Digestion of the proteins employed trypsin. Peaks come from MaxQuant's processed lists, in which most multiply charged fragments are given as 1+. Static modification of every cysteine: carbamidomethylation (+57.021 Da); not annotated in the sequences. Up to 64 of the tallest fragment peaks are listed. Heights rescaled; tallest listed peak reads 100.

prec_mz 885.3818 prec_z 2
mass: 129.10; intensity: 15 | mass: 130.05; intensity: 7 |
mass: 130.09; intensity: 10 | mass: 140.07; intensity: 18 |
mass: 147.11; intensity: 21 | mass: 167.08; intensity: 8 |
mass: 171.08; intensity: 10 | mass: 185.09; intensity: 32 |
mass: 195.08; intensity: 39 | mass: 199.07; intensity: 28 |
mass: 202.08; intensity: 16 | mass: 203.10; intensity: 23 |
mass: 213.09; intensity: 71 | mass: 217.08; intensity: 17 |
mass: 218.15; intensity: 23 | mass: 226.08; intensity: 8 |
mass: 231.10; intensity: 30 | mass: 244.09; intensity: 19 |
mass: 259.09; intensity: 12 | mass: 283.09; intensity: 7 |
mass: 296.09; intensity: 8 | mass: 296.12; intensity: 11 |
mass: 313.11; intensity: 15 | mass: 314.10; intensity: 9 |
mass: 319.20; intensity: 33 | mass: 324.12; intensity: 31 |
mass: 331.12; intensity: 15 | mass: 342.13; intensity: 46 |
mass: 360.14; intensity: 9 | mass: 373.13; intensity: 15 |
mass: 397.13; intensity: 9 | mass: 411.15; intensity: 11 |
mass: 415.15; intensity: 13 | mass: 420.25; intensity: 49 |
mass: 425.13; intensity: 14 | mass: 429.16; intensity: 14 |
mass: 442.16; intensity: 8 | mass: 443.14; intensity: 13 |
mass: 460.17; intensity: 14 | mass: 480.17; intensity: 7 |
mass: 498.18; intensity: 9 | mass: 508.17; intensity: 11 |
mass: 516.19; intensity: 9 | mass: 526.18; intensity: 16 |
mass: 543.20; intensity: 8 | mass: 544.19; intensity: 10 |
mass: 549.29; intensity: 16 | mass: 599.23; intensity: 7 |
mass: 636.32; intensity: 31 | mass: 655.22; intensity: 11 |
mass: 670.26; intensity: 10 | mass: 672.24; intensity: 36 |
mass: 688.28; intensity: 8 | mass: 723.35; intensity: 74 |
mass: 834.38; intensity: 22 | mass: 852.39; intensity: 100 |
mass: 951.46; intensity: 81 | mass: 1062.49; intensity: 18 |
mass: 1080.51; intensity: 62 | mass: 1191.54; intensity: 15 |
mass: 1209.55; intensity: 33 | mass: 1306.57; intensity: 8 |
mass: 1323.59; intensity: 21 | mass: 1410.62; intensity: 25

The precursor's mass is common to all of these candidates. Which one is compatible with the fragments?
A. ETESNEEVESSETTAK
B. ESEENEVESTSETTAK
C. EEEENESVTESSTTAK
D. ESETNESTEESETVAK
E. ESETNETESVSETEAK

Choice A, ETESNEEVESSETTAK.

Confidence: firm
Annotation: 129.10 -> y1-H2O, 130.09 -> y1-NH3, 147.11 -> y1, 199.07 -> internal ES-H2O, 202.08 -> internal SN, 203.10 -> a2, 213.09 -> b2-H2O, 217.08 -> internal ES, 218.15 -> y2, 226.08 -> internal NE-H2O, 231.10 -> b2, 244.09 -> internal NE, 259.09 -> internal EE, 313.11 -> internal ESN-H2O, 319.20 -> y3, 331.12 -> internal ESN, 342.13 -> b3-H2O, 360.14 -> b3, 373.13 -> internal NEE, 420.25 -> y4, 429.16 -> b4-H2O, 460.17 -> internal ESNE, 543.20 -> b5-H2O, 544.19 -> b5-NH3, 549.29 -> y5, 636.32 -> y6, 672.24 -> b6-H2O, 723.35 -> y7, 834.38 -> y8-H2O, 852.39 -> y8, 951.46 -> y9, 1062.49 -> y10-H2O, 1080.51 -> y10, 1191.54 -> y11-H2O, 1209.55 -> y11, 1306.57 -> y12-NH3, 1323.59 -> y12, 1410.62 -> y13